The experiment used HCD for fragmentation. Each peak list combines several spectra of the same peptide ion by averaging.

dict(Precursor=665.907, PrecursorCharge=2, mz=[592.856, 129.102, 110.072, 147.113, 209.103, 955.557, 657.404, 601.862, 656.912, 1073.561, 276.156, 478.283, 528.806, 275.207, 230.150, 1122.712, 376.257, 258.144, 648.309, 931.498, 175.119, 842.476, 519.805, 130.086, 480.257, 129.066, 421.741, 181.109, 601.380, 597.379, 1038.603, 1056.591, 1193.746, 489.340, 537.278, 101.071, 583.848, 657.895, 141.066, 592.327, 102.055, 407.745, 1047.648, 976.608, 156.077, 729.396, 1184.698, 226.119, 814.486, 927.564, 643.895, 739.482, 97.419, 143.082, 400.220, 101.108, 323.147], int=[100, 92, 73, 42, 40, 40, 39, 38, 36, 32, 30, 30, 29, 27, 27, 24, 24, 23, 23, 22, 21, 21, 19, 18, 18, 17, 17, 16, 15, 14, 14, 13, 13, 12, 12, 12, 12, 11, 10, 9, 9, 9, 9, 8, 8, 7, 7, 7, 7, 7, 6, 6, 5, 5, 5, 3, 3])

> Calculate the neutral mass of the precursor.
1329.799 Da, i.e. (m/z − 1.00728) × 2.

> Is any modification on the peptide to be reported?
No reportable modification.

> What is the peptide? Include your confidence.
HANLRHILTKK 99%

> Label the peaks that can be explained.
y1 147.11 | y2 275.21 | y3 376.26 | y4 489.34 | y6 739.48 | y9 1122.71 | y10 1193.75 | y10++ 597.38 | b2 209.10 | b3 323.15 | b5 592.33 | b6 729.40 | b7 842.48 | b7++ 421.74 | b8 955.56 | b8++ 478.28 | b9++ 528.81 | b10 1184.70 | b10++ 592.86 | y1-H2O 129.10 | y1-NH3 130.09 | b9-H2O 1038.60 | b9-H2O++ 519.81 | b10-H2O++ 583.85 | a2 181.11 | a7 814.49 | a8 927.56 | TK internal 230.15 | Imm-K 101.11 | Imm-H 110.07

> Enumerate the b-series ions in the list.
b2, b3, b5, b6, b7, b8, b9 and b10.